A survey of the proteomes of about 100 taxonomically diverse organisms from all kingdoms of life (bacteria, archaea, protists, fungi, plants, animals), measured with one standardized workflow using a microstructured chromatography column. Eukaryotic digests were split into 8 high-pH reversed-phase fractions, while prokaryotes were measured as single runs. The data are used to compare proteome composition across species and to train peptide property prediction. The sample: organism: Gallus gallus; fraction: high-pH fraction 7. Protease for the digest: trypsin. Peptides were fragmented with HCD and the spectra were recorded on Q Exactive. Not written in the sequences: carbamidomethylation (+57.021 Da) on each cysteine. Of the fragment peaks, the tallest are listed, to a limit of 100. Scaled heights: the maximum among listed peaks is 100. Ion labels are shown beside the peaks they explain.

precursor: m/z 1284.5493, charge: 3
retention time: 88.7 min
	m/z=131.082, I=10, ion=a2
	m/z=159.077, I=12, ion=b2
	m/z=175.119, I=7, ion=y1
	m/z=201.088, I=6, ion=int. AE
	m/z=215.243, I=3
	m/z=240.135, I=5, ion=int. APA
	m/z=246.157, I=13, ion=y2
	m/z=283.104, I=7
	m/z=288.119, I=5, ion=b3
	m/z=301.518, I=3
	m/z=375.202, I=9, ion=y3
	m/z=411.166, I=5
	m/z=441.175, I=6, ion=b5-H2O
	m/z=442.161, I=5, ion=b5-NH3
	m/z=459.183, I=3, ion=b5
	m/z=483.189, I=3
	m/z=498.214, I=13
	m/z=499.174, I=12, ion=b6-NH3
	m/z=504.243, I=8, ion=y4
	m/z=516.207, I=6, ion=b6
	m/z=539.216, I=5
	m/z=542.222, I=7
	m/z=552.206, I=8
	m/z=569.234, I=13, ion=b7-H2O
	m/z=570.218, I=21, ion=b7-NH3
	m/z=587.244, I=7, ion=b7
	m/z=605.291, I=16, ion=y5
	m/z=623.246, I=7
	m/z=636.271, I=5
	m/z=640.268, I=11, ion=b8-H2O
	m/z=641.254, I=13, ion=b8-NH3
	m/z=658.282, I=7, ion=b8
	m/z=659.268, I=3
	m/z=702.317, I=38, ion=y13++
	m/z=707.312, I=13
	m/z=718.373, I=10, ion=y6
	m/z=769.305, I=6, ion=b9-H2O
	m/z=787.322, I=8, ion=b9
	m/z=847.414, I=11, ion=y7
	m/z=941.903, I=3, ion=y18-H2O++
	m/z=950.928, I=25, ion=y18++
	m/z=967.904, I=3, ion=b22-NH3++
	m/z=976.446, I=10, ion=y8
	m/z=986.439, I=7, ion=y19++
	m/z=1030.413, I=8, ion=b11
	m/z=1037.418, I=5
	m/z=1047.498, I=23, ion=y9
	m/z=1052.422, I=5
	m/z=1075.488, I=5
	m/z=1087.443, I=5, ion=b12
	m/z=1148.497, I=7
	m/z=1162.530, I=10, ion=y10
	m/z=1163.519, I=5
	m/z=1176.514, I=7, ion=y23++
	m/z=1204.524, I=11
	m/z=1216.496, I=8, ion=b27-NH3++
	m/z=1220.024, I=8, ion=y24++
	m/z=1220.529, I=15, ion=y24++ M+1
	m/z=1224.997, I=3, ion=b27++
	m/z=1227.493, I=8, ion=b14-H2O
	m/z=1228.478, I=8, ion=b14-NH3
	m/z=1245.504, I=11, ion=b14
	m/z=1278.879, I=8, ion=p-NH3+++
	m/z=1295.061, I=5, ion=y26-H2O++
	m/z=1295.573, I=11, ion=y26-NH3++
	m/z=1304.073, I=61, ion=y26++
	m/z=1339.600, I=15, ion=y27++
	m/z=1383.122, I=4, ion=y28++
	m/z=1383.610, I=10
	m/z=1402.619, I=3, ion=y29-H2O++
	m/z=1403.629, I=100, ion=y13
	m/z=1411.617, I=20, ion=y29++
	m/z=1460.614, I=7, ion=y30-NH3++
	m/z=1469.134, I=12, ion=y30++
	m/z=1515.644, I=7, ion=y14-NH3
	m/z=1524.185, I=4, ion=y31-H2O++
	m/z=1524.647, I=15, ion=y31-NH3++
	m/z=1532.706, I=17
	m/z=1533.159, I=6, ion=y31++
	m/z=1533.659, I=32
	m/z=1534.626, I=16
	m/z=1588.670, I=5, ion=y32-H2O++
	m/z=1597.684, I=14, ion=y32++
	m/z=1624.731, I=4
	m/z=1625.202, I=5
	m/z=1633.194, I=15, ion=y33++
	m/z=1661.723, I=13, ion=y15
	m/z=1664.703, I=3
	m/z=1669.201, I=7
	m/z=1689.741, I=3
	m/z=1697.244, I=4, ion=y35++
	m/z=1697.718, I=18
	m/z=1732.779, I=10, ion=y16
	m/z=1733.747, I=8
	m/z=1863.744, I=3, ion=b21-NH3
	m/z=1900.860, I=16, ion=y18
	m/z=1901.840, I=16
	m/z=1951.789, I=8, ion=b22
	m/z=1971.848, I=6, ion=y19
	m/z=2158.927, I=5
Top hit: SAEGNGAAEQN(deam)GSAPASGHGEAPAAEEPGSDAEELTEEAR [99%]
Elemental formula: C153H235N47O70 | Calculated monoisotopic mass: 3850.6274 Da | Precursor mass error: -0.3 ppm | Explained intensity: 75% | Backbone bonds with an ion: 29 of 39 | From protein: Nucleolar RNA helicase 2 (LOC423693, A0A8V0ZTR5) | Order not fixed by the main ion series: S1-A2, G4-N5, P15-A16, G18-E21, P23-A24, P28-S30